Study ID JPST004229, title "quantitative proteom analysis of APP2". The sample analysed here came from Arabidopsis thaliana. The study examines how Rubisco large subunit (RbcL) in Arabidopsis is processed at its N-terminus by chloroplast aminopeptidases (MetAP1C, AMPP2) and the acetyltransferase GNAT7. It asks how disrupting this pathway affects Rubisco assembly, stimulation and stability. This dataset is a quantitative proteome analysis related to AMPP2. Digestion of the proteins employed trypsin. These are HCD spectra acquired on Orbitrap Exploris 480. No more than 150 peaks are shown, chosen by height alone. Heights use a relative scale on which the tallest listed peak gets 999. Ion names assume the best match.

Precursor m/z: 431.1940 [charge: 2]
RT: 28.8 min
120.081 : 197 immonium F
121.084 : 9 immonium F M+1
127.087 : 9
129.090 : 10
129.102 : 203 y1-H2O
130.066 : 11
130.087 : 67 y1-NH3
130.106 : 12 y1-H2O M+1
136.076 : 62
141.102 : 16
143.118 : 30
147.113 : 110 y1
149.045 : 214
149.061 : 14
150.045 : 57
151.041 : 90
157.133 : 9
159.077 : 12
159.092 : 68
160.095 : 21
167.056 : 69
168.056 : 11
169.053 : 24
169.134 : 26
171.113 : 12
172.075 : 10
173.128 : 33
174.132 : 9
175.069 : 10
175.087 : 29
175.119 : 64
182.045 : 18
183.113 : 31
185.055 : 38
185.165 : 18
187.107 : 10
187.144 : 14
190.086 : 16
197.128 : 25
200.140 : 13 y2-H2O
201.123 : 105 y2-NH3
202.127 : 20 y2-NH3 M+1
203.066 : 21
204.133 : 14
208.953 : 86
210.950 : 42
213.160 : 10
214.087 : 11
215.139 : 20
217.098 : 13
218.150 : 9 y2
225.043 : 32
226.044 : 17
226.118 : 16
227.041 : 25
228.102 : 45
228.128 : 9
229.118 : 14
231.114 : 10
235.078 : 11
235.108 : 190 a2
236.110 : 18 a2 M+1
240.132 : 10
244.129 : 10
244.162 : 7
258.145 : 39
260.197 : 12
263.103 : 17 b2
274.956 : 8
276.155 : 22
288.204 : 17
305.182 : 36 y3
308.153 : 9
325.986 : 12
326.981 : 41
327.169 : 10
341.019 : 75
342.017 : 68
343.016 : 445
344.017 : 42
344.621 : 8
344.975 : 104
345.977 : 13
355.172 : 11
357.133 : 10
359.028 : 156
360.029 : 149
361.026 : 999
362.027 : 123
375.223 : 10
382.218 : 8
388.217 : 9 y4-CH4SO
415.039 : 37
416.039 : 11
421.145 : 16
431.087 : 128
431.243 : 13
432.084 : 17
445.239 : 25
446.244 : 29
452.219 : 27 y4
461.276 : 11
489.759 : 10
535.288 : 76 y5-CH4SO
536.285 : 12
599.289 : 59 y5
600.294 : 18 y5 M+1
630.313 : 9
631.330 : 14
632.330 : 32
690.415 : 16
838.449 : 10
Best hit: DFFM(ox)SAK, probability 98%
Modified residues: oxidation on M4
Formula: C39H56N8O12S
Backbone bonds with an ion: 5 of 6
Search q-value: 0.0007
Measured neutral mass: 860.373 Da